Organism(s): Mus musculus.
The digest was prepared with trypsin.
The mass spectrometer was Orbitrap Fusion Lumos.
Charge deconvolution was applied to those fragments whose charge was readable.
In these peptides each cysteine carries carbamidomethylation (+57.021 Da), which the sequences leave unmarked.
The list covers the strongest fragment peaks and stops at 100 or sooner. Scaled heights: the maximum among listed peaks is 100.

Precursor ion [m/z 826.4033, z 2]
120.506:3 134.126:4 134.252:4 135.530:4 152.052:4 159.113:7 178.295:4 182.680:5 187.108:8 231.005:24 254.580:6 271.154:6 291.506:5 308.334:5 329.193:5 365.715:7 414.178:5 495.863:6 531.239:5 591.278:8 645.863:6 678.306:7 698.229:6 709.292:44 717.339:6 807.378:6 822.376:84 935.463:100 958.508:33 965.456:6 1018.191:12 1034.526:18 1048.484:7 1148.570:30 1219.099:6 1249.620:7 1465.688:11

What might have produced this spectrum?
SVTDTNVILSMDNSR
Conf.: very strong, 99%

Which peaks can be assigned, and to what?
159.113 → a2
187.108 → b2
709.292 → y6
717.339 → b7
822.376 → y7
935.463 → y8
1034.526 → y9
1148.570 → y10
1249.620 → y11
1465.688 → y13

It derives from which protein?
Keratin, type II cytoskeletal 2 epidermal (KRT2, P35908, Homo sapiens), residues 327 to 341.